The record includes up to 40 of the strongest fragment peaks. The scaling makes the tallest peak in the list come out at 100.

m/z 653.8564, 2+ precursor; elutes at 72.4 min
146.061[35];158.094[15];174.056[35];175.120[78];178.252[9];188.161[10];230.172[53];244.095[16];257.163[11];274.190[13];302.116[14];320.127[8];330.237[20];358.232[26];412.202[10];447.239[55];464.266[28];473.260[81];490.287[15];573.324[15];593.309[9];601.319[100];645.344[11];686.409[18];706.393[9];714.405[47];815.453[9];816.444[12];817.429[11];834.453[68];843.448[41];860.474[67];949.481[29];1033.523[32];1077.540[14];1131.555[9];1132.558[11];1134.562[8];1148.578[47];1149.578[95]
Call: [TMT6plex]-QDQIEW[Trp->Kynurenin]VR (confidence 90%)
Molecular formula: C54[13C]4H92N15[15N]O18 | Calculated mass: 1305.6880 Da | Cleavages seen: 7 of 7 | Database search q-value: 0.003 | Order not fixed by the main ion series: none
Ion assignments: {"y1-NH3": 158.09, "y1": 175.12, "whole tag": 230.17, "int. DQ": 244.10, "y2-NH3": 257.16, "y2": 274.19, "int. EW[Trp->Kynurenin]-H2O": 302.12, "int. EW[Trp->Kynurenin]": 320.13, "a1": 330.24, "b1": 358.23, "y3-NH3": 447.24, "y3": 464.27, "b2": 473.26, "a3": 573.32, "y4": 593.31, "b3": 601.32, "precursor-NH3²⁺": 645.34, "a4": 686.41, "y5": 706.39, "b4": 714.41, "a5": 815.45, "y6-H2O": 816.44, "y6-NH3": 817.43, "y6": 834.45, "b5": 843.45, "y7": 949.48, "b6": 1033.52}

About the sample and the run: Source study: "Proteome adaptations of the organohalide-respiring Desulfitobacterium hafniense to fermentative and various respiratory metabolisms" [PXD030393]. Source organism: Desulfitobacterium hafniense DCB-2. Sample details: strain: DCB-2; material: cells; extract: OFF-Gel peptide fraction; fraction: 01. The protease here was trypsin. The instrument was Orbitrap Fusion Lumos, and the fragmentation method was HCD.